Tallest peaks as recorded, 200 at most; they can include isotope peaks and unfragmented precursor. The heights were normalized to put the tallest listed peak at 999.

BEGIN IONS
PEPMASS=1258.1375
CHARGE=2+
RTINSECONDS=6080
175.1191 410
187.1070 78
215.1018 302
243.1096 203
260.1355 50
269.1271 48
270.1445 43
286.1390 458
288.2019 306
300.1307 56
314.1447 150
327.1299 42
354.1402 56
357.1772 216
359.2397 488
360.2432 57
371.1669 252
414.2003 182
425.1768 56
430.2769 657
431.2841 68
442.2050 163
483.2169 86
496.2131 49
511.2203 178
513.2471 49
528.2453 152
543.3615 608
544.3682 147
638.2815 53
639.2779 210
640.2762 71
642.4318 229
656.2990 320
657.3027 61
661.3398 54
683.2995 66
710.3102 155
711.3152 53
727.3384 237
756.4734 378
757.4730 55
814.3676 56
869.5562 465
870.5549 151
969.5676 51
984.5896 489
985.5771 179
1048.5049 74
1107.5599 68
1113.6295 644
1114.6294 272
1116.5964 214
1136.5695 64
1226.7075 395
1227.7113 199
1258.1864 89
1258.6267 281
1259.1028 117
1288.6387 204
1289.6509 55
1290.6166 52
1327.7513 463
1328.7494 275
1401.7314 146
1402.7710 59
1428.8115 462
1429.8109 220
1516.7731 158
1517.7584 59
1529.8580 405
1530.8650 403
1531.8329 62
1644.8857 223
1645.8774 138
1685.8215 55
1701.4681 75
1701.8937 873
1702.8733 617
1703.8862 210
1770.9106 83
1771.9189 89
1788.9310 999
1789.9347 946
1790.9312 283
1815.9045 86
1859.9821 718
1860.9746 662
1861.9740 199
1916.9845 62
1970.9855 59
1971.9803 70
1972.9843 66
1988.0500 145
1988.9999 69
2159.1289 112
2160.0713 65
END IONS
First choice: DVAAGNQASGDTTTLEDLNVLAALR - very strong
Modifications: none; Chemical formula: C104H175N31O41; Monoisotopic mass: 2514.2562 Da; Cleavages seen: 23 of 24; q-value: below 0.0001; Organism: Myxococcus xanthus
Explained peaks: 1788.93 [y17] | 1789.93 [y17+i] | 1701.89 [y16] | 1859.98 [y18] | 1860.97 [y18+i] | 430.28 [y4] | 1113.63 [y10] | 543.36 [y5] | 984.59 [y9] | 359.24 [y3] | 869.56 [y8] | 1327.75 [y12] | 1428.81 [y13] | 286.14 [b3] | 175.12 [y1] | 1529.86 [y14] | 1530.87 [y14+i] | 1226.71 [y11] | 756.47 [y7] | 656.30 [b7] | 288.20 [y2] | 215.10 [b2] | 1790.93 [y17+2i] | 1328.75 [y12+i] | 1114.63 [y10+i] | 371.17 [internal AGNQ] | 727.34 [b8] | 642.43 [y6] | 1644.89 [y15] | 1429.81 [y13+i] | 357.18 [b4] | 639.28 [b7-NH3] | 243.11 [internal NQ] | 1227.71 [y11+i] | 1861.97 [y18+2i] | 414.20 [b5] | 511.22 [b6-NH3] | 710.31 [b8-NH3] | 528.25 [b6] | 870.55 [y8+i] | 314.14 [internal NQA] | 544.37 [y5+i] | 1988.05 [y19] | 1645.88 [y15+i] | 2159.13 [y21] | 1771.92 [y17-H2O+i] | 1770.91 [y17-H2O] | 187.11 [a2] | 640.28 [b7-NH3+i] | 1971.98 [y19-NH3+i] | 431.28 [y4+i] | 1972.98 [y19-NH3+2i] | 657.30 [b7+i] | 1970.99 [y19-NH3] | 360.24 [y3+i] | 814.37 [b9] | 300.13 [internal GNQ] | 757.47 [y7+i] | 638.28 [b7-H2O] | 711.32 [b8-NH3+i]

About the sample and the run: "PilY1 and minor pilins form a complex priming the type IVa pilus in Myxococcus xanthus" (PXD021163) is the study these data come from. Sample origin: Myxococcus xanthus DK 1622. Sample conditions: strain: DK1622 derivative. The peptides result from digestion with trypsin. Acquisition instrument: Q Exactive.